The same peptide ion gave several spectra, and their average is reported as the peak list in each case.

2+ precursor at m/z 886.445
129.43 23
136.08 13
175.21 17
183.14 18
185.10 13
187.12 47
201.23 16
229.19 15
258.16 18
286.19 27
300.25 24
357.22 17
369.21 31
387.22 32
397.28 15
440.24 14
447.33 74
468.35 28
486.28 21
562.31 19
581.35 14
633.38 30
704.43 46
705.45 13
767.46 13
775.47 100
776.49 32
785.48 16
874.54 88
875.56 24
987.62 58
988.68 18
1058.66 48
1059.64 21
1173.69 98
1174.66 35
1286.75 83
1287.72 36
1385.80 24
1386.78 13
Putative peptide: EAGEVIDALVAAADGSGAR
Probability correct: 0.99
Modifications: none; Chemical formula: C73H122N22O29; Monoisotopic mass: 1770.8748 Da; Explained intensity: 87%
Interpreted peaks:
175.21 → y1
183.14 → b2-H2O
201.23 → b2
229.19 → y2-NH3
258.16 → b3
286.19 → y3-NH3
369.21 → b4-H2O
387.22 → b4
447.33 → y5
468.35 → b5-H2O
486.28 → b5
562.31 → y6
581.35 → b6-H2O
633.38 → y7
704.43 → y8
705.45 → y8+i
767.46 → b8-H2O
775.47 → y9
776.49 → y9+i
785.48 → b8
874.54 → y10
875.56 → y10+i
987.62 → y11
988.68 → y11+i
1058.66 → y12
1059.64 → y12+i
1173.69 → y13
1174.66 → y13+i
1286.75 → y14
1287.72 → y14+i
1385.80 → y15
1386.78 → y15+i

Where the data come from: This one is from Zea mays. Tandem mass spectra were obtained by HCD. Low-resolution MS/MS; allow 0.5 m/z on fragment masses.